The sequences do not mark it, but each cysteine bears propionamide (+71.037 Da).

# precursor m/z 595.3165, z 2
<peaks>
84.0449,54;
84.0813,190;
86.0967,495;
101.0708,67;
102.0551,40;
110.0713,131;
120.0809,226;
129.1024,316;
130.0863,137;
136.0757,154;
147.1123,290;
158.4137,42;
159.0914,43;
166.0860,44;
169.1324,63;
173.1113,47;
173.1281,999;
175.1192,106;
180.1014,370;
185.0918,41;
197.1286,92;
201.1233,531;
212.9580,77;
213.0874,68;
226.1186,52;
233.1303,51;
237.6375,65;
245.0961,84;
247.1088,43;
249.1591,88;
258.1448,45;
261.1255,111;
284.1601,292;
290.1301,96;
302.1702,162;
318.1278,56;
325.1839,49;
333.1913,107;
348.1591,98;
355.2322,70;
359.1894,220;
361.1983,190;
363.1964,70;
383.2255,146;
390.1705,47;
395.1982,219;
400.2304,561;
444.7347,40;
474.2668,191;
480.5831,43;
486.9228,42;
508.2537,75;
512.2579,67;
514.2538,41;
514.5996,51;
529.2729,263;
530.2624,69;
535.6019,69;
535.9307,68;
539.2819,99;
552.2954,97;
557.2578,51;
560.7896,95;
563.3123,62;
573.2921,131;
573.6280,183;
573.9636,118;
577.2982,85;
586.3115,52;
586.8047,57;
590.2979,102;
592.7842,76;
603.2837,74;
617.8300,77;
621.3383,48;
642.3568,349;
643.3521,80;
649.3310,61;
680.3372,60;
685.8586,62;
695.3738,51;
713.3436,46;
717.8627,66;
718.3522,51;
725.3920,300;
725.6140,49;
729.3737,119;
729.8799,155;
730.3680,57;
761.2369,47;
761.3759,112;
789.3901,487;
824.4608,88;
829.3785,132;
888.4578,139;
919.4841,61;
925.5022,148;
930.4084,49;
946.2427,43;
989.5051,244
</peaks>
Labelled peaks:
ion	m/z
imm(E-H2O)	84.0449
imm(L/I)	86.0967
imm(E)	102.0551
a2+	173.1281
y1+	175.1192
b2+	201.1233
int PAG	226.1186
int M(ox)L-CO	233.1303
int VM(ox)	247.1088
int M(ox)L	261.1255
b3-H2O+	284.1601
b3+	302.1702
int TVM(ox)	348.1591
b4-H2O+	383.2255
int M(ox)LE	390.1705
y7++	395.1982
y4+	400.2304
y8++	444.7347
y5+	529.2729
b5-H2O+	530.2624
prec-CH4SO++	563.3123
prec-H2O++	586.3115
prec-NH3++	586.8047
y6+	642.3568
b6-H2O+	643.3521
y7-CH4SO+	725.3920
y7+	789.3901
y8-CH4SO+	824.4608
y8+	888.4578
y9+	989.5051
Sequence: TVTVM(ox)LEPAGR (high, 99%)
Chemical formula: C50H88N14O17S; Precursor mass error: +1.0 ppm; Matched intensity: 48%; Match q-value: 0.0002; Protein: Acyl-CoA thioesterase 4 (DNAL1, F1MS49); Location: 2-12; Organism: Bos taurus

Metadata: Species sampled: Bos taurus. Recorded for this sample: strain: German Holstein; material: kidney cortex and medulla; medium: total mixed ration, 15% crude protein. The digesting enzyme was trypsin. The data come from Q Exactive HF.